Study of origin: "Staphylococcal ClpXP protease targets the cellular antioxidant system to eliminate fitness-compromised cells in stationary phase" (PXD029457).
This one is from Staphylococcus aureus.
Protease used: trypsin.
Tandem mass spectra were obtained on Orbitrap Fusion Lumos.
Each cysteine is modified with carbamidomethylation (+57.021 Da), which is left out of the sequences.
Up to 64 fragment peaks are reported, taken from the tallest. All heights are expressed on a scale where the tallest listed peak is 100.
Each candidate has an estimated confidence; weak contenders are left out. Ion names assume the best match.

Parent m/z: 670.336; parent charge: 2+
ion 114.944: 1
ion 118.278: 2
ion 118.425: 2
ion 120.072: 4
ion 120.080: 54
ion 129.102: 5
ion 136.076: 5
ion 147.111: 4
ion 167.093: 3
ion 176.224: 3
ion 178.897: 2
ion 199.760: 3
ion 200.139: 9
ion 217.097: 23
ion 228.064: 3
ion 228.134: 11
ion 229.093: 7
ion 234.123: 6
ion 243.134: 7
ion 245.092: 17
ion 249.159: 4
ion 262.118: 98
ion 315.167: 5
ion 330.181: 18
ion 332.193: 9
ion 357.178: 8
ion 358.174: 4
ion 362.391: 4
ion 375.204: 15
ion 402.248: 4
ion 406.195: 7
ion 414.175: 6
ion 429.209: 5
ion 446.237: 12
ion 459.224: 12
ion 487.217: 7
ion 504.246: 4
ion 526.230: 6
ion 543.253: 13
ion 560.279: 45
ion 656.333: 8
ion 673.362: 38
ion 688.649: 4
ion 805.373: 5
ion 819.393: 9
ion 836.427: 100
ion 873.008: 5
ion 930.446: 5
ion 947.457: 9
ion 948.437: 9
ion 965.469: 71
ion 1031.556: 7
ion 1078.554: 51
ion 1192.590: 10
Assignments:
- 147.11: y1
- 332.19: y3
- 446.24: y4
- 560.28: y5
- 673.36: y6
- 836.43: y7
- 965.47: y8
- 1078.55: y9
- 1192.59: y10
- 262.12: b2
- 375.20: b3
- 504.25: b4
- 129.10: y1-H2O
- 200.14: y2-H2O
- 315.17: y3-NH3
- 429.21: y4-NH3
- 543.25: y5-NH3
- 656.33: y6-NH3
- 819.39: y7-NH3
- 947.46: y8-H2O
- 948.44: y8-NH3
- 245.09: b2-NH3
- 358.17: b3-NH3
- 487.22: b4-NH3
- 234.12: a2
- 228.13: NL internal
- 229.09: NN internal
- 243.13: LE internal
- 357.18: NLE internal
- 406.20: LEY internal
- 414.18: NNNA internal
- 120.08: imm. F
- 136.08: imm. Y
Top hit: FNLEYINNNAK
Confidence in the match: very strong
Cleavages seen: 9 of 10
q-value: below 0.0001
Stretches of unproven order: N9-A10